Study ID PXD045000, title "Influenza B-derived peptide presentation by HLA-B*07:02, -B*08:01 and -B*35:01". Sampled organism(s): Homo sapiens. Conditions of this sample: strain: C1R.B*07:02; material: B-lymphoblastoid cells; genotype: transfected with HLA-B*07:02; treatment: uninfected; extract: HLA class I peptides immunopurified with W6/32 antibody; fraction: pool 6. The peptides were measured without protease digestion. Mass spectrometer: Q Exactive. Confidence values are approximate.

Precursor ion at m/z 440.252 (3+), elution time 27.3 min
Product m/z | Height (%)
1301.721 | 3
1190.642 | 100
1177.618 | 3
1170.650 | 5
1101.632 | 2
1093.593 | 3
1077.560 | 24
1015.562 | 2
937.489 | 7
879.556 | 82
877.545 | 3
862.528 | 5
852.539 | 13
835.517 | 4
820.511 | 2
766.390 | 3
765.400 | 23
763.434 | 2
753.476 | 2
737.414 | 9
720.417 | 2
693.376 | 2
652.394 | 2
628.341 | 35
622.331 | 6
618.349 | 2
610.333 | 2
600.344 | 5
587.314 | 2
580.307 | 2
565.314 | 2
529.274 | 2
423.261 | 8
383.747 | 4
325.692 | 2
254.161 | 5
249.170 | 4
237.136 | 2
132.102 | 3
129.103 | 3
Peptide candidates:
* KPRPFAGGGYRL | confident, 99%
Monoisotopic mass: 1317.7306 Da
Matched intensity: 34%
Species: Homo sapiens
Marked peaks: {"132.102": "y1", "565.314": "y5", "587.314": "y11-NH3++", "622.331": "y6", "737.414": "b7-NH3", "937.489": "y9", "1093.593": "y10", "1190.642": "y11"}